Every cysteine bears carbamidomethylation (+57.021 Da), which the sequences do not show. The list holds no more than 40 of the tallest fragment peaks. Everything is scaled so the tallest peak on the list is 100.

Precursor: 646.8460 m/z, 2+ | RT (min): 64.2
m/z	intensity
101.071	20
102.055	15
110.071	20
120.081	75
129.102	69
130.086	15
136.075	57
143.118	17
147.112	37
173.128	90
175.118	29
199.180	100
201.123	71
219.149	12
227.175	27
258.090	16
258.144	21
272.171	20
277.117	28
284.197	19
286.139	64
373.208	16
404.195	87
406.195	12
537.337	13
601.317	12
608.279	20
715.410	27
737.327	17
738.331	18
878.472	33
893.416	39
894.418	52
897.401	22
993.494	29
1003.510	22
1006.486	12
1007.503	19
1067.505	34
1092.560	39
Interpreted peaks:
- 101.07: imm(Q)
- 102.06: imm(E)
- 136.08: imm(Y)
- 173.13: a(2)
- 175.12: y(1)
- 201.12: b(2)
- 715.41: y(6)
- 878.47: y(7)
- 993.49: y(8)
- 1092.56: y(9)
ID: TVVDYGLEQLR
Probability: 0.99
Modifications: none
Precursor mass error: +0.2 ppm
Species: Nasonia vitripennis
Probably mixed in: GDIIGVEGFPCK, charge 2, m/z 646.32; its peaks: y(1) 147.11, b(3) 286.14, y(3) 404.20, y(5) 608.28, y(6) 737.33, y(8) 893.42

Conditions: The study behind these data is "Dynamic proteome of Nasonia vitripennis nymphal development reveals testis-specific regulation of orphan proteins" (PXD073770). The sample material stems from Nasonia vitripennis. The peptides come from proteins digested with trypsin. The mass spectrometer used for acquisition was Q Exactive HF.